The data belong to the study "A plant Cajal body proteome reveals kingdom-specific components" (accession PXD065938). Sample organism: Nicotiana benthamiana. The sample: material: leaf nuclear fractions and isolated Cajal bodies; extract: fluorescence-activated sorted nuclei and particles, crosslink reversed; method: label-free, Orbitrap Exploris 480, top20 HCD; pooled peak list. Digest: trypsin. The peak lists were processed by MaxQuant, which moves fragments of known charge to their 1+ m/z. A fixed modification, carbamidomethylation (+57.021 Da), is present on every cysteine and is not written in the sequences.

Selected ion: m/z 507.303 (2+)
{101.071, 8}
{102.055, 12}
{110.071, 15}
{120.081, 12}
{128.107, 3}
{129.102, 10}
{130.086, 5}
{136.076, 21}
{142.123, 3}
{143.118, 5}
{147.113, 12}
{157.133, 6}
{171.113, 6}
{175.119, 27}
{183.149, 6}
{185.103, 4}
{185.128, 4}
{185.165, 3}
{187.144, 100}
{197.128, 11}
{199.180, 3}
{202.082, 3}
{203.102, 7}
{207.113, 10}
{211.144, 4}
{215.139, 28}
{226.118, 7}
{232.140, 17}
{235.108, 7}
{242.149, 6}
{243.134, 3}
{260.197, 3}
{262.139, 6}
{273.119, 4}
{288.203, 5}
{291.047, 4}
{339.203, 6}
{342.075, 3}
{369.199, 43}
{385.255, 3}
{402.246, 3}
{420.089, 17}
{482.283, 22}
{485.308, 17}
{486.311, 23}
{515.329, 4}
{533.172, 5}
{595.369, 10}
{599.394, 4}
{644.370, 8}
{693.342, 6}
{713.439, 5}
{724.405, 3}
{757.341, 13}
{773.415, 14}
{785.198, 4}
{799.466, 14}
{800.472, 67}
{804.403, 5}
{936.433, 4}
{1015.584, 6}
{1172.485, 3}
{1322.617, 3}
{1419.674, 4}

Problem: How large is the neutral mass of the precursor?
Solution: 1012.591 Da, which is the difference m/z − 1.00728 multiplied by 2.

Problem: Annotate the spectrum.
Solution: {"y(1)": 147.113, "y(2)": 260.197, "y(4)": 485.308, "y(7)": 799.466, "b(2)": 215.139, "y(1)-H2O": 129.102, "y(1)-NH3": 130.086, "b(2)-H2O": 197.128, "a(2)": 187.144, "LPQ internal": 339.203, "imm Q": 101.071}

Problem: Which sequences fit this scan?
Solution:
  TISNLPQIK - very high, 99%